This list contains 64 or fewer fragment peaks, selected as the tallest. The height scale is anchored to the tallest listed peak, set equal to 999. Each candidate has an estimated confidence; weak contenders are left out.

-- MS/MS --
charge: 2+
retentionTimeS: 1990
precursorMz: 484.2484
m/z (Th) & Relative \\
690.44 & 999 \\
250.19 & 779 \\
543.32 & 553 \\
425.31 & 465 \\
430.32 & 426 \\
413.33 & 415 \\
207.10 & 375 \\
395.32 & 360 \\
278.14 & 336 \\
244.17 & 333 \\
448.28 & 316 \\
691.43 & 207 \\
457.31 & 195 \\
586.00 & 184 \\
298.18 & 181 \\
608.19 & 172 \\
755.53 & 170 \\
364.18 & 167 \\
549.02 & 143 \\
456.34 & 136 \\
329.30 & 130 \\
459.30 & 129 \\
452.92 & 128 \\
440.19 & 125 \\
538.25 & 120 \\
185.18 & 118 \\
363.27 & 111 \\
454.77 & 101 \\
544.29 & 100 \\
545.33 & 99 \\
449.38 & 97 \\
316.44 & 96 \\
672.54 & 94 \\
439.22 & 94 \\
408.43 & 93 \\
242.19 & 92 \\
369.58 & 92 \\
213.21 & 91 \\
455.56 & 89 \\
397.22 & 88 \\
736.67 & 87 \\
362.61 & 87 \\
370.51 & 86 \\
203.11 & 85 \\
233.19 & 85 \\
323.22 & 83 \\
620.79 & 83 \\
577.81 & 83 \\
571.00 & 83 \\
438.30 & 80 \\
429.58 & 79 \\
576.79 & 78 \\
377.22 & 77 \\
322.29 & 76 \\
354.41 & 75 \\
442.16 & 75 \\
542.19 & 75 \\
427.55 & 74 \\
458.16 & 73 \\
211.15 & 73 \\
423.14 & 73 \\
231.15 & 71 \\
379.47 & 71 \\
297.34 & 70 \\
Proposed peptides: {"NYFLTSGR[+10.0083]": "99%"}
Theoretical neutral mass: 966.4798 Da
Error: +2.5 ppm
Backbone bonds with an ion: 7 of 7
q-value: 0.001
Protein match: DUB-associated factor 1 (DUF1, Q99247)
Protein positions: 38-45
Taxon: Saccharomyces cerevisiae
Observed mass: 966.482 Da
Annotated peaks: {"y1": 185.18, "y2": 242.19, "a2": 250.19, "b2": 278.14, "y3": 329.30, "a3": 397.22, "b3": 425.31, "y7^2": 427.55, "y4": 430.32, "b4": 538.25, "y5": 543.32, "y5 13C": 544.29, "y6": 690.44, "y6 13C": 691.43}

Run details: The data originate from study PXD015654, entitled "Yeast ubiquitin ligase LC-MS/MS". The origin of the sample is Saccharomyces cerevisiae. Sample details: material: cells; medium: synthetic complete medium (SILAC light/heavy); time: early logarithmic phase. Proteins were subjected to digestion with trypsin. Recorded with CID fragmentation (instrument: LTQ Orbitrap Velos). Low-resolution MS/MS; allow 0.5 m/z on fragment masses.